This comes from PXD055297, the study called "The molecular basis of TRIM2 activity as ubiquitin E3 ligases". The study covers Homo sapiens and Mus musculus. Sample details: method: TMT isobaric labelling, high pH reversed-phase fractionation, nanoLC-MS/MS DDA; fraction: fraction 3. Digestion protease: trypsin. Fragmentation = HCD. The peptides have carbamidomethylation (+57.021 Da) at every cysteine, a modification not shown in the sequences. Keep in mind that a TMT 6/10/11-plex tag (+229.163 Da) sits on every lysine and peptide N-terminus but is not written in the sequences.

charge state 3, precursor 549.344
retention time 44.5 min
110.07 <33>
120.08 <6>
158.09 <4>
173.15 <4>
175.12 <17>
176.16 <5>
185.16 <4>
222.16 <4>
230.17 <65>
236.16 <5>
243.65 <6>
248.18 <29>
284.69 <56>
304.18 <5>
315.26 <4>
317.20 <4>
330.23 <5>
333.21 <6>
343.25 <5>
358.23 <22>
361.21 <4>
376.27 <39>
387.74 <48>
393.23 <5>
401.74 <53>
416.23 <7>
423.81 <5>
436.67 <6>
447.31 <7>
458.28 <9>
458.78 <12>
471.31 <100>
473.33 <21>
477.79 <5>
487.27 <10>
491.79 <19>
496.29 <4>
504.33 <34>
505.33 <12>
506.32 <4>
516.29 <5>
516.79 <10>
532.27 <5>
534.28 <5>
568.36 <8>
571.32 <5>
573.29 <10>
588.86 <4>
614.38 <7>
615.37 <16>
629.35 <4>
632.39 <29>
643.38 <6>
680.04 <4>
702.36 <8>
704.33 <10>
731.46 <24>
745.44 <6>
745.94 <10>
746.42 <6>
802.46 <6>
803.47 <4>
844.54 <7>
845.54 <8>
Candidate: QLPPHLVQGAK
Confidence: firm
Matched intensity: 51%
Cleavages seen: 9 of 10
Measured neutral mass: 1645.010 Da
Stretches of unproven order: P4-H5
Ion assignments:
mz,ion
376.27,y1
447.31,y2
504.33,y3
632.39,y4
731.46,y5
844.54,y6
358.23,b1
471.31,b2
568.36,b3
401.74,b5(2+)
458.28,b6(2+)
614.38,y4-18
615.37,y4-17
330.23,a1
110.07,imm. H
230.17,whole tag